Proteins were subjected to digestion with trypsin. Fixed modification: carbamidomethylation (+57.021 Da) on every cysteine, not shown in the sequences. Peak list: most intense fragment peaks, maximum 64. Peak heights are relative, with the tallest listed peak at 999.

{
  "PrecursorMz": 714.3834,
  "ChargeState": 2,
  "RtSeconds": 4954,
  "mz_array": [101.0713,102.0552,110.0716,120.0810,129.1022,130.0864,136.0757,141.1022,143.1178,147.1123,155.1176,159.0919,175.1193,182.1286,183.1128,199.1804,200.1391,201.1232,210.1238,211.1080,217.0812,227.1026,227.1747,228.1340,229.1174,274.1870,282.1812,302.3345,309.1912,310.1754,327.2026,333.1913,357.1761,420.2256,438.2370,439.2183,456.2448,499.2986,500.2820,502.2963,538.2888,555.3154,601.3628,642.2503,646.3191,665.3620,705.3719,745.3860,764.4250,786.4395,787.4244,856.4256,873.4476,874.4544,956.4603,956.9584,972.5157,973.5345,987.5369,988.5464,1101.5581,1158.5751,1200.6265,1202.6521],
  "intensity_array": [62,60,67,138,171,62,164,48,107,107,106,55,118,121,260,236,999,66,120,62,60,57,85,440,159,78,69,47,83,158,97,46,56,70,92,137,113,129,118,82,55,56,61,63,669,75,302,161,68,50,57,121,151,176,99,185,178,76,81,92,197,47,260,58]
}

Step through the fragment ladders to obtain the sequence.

From precursor m/z 714.3834 and charge 2+, the neutral mass comes to 1426.752 Da.

y ladder, starting at 19.018 for water plus a proton, read from the C-terminus:
y1 147.1123: +128.0945 = K
y2 333.1913: +186.0790 = W
y3 420.2256: +87.0343 = S
y5 646.3191: +226.0935 = perhaps E + P (order unknown)
y6 745.3860: +99.0669 = V
y7 873.4476: +128.0616 = Q
y8 972.5157: +99.0681 = V
y9 1101.5581: +129.0424 = E
y10 1200.6265: +99.0684 = V
Difference between MH+ and the last y ion: 227.13 = perhaps A + R, or L/I + N, or Q + V (order unknown)

Reading the b ions from the N-terminus, with a proton (1.007) as the start:
b2 228.1340: +227.1267 = perhaps A + R, or L/I + N, or Q + V (order unknown)
b3 327.2026: +99.0686 = V
b4 456.2448: +129.0422 = E
b5 555.3154: +99.0706 = V

What the steps support is [227.1267]VEVQV[226.0935]SWK; they leave the rest open.

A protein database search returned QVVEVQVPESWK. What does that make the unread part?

QV weighs 227.127, for the gap of 227.1267.
PE weighs 226.095, for the gap of 226.0935.
The peptide's calculated mass is 1426.746 Da.

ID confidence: 0.99
Fragment annotation: a1 = 101.0713, immonium E = 102.0552, y1-H2O = 129.1022, y1-NH3 = 130.0864, y1 = 147.1123, immonium W = 159.0919, a2 = 200.1391, internal VE-CO = 201.1232, b2-H2O = 210.1238, b2-NH3 = 211.1080, internal ES = 217.0812, internal PE = 227.1026, b2 = 228.1340, internal VE = 229.1174, b3-H2O = 309.1912, b3-NH3 = 310.1754, b3 = 327.2026, y2 = 333.1913, internal EVQ = 357.1761, y3 = 420.2256, b4-H2O = 438.2370, b4-NH3 = 439.2183, b4 = 456.2448, b5-NH3 = 538.2888, b5 = 555.3154, y5 = 646.3191, b6-H2O = 665.3620, parent-H2O^2 = 705.3719, y6 = 745.3860, b7-H2O = 764.4250, y7-NH3 = 856.4256, y7 = 873.4476, y8 = 972.5157, y9 = 1101.5581, y10 = 1200.6265